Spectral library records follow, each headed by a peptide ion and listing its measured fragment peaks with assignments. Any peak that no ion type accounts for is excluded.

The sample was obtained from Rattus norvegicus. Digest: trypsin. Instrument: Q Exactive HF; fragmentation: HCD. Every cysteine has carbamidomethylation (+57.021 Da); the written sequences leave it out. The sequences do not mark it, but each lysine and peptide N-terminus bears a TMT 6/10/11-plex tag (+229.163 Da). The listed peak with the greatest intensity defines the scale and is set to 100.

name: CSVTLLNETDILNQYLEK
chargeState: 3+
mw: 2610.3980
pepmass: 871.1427
msms:
  226.0831: 12  # NE-H2O internal
  228.1344: 17  # LN internal
  230.1704: 44  # tag ion
  243.1091: 19  # NQ internal
  244.0928: 26  # NE internal
  376.2761: 96  # y1
  406.1728: 9  # NQY internal
  460.1666: 20  # NETD internal
  487.3133: 11  # y2-H2O
  505.3192: 87  # y2
  576.3008: 27  # b3
  618.4037: 100  # y3
  659.3453: 9  # b4-H2O
  677.3475: 38  # b4
  772.4247: 11  # b5-H2O
  781.4686: 78  # y4
  790.4335: 89  # b5
  892.5038: 15  # y5-NH3
  903.5193: 97  # b6
  909.5279: 31  # y5
  1006.5347: 19  # y6-NH3
  1017.5670: 31  # b7
  1023.5658: 61  # y6
  1119.6195: 16  # y7-NH3
  1136.6564: 32  # y7
  1146.6014: 18  # b8
  1362.6785: 51  # b10
  1475.7672: 10  # b11
  1476.7722: 10  # b11 M+1
  1588.8689: 9  # b12
How sure: 0.99